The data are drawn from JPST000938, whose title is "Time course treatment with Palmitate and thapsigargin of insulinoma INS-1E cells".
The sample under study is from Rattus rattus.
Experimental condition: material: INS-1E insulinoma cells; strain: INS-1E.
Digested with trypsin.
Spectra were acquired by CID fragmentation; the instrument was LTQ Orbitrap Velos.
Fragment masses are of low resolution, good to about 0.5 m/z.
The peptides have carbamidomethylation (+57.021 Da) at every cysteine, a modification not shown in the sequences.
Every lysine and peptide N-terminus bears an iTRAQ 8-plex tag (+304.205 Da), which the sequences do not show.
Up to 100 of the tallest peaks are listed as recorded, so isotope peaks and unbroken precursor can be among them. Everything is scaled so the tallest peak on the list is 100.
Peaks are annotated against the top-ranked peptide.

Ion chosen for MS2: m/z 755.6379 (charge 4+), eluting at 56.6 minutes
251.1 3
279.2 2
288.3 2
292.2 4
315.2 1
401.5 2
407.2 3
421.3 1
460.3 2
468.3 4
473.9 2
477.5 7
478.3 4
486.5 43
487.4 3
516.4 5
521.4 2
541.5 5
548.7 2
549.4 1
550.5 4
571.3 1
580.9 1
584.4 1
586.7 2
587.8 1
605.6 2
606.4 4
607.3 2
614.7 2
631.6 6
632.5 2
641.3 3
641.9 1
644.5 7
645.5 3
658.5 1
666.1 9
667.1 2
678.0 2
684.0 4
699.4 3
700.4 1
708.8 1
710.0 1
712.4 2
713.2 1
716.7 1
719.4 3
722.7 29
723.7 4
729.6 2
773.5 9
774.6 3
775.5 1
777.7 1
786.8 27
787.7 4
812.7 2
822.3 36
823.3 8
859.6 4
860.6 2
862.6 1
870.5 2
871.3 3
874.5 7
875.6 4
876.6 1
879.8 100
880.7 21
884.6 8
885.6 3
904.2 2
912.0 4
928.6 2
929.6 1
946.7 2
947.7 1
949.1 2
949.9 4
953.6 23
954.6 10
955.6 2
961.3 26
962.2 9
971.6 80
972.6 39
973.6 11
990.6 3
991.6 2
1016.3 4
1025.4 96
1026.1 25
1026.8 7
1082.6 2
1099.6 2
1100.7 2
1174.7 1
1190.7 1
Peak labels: 288.3 y2; 401.5 y3; 516.4 y4; 644.5 y5; 773.5 y6; 874.5 y7; 971.6 y8; 486.5 y8^2; 1099.6 y9; 550.5 y9^2; 468.3 b1; 631.6 b2; 859.6 b4; 946.7 b5; 666.1 b8^2; 722.7 b9^2; 786.8 b11^2; 822.3 b12^2; 879.8 b13^2; 961.3 b14^2; 1025.4 b15^2; 953.6 y8-H2O; 632.5 b2+i; 645.5 y5+i; 774.6 y6+i; 860.6 b4+i; 875.6 y7+i; 947.7 b5+i; 972.6 y8+i; 1100.7 y9+i
Proposed sequence: YYLDSLDRIGAADYQPTEQDILR, probability 99%
Modifications: only the fixed ones
Molecular formula: C127[13C]7H207N34[15N]O44
Calculated monoisotopic mass: 3018.5241 Da
Error: -0.5 ppm
Intensity explained: 71%
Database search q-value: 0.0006
From protein: Guanine nucleotide-binding protein G(o) subunit alpha (Gnao1, P59215)
Residues: 155-177
Measured neutral mass: 3018.522 Da
Order not fixed by the main ion series: L3-D4, L6-R8, G10-A11, L22-R23